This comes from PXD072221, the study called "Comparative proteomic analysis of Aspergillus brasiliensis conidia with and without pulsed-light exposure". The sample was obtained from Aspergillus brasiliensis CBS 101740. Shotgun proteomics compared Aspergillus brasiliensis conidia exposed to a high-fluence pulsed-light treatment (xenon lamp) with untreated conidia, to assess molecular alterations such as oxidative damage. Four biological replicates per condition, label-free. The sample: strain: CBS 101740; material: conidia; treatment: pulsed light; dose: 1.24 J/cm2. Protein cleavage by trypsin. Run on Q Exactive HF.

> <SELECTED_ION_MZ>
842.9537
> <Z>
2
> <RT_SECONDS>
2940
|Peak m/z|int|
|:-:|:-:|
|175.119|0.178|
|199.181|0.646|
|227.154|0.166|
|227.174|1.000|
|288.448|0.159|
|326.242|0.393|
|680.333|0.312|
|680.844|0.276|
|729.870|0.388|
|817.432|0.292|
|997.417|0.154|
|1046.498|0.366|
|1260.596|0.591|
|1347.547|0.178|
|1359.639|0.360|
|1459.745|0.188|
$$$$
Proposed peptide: IIVVDVNDGKEAWAR (prob. 90%)
Molecular formula: C75H121N21O23
Intensity explained: 74%
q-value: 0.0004
Protein's organism: Aspergillus brasiliensis
Order not fixed by the main ion series: D5-V6, N7-D8, G9-A14
Peaks accounted for: 175.12 y1 | 199.18 a2 | 227.17 b2 | 326.24 b3 | 680.33 y12 2+ | 729.87 y13 2+ | 817.43 y7 | 1046.50 y9 | 1260.60 y11